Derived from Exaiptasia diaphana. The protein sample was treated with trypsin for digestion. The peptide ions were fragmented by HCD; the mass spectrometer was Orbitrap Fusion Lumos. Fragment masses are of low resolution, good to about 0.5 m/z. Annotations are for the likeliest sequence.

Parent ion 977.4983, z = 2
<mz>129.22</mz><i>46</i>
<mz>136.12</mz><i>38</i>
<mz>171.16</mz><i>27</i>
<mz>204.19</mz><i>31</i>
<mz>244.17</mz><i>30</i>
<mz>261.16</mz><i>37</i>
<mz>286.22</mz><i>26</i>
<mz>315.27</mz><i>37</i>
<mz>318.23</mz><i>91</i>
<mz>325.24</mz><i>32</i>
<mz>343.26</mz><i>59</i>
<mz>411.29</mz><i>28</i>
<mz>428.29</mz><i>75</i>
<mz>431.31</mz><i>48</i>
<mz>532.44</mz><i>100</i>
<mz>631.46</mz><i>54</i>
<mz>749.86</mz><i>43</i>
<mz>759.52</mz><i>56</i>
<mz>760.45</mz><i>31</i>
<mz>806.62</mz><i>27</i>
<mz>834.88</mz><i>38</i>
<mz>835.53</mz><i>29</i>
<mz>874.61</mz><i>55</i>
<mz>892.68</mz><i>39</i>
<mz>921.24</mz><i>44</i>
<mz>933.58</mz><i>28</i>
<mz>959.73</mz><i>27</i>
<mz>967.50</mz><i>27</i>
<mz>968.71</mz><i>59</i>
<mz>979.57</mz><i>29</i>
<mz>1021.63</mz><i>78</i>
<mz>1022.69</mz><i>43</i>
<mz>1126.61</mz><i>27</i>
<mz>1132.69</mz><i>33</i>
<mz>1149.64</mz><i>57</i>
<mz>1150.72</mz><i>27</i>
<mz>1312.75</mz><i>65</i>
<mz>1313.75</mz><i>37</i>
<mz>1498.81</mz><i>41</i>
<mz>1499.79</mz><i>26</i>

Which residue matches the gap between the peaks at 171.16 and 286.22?
The gap equals 115.06 and corresponds to aspartate (D), which has a residue mass of 115.03.

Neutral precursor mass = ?
Neutral mass: 1952.982 Da; formula: (m/z − 1.00728) × 2.

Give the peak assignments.
204.19 [y2], 261.16 [y3], 318.23 [y4], 431.31 [y5], 532.44 [y6], 631.46 [y7], 759.52 [y8], 874.61 [y9], 1021.63 [y10], 1149.64 [y11], 1312.75 [y12], 1498.81 [y14], 749.86 [y14++], 806.62 [y15++], 834.88 [y16++], 892.68 [y17++], 921.24 [y18++], 171.16 [b2], 286.22 [b3], 343.26 [b4], 933.58 [b9], 129.22 [y1-H2O], 244.17 [y3-NH3], 325.24 [b4-H2O], 315.27 [a4], 428.29 [a5], 968.71 [prec-H2O++], 136.12 [imm Y], 760.45 [y8 13C], 1022.69 [y10 13C], 1150.72 [y11 13C], 1313.75 [y12 13C], 1499.79 [y14 13C]

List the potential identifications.
* LGDGLGEYQFDKVTLGGGK 0.99

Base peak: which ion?
At m/z 532.44 the ion is y6, which denotes the last 6 residues (TLGGGK), charge 1+.

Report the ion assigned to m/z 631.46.
m/z 631.46 corresponds to y7, i.e. the last 7 residues (VTLGGGK), charge 1+.

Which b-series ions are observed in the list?
b2, b3, b4 and b9.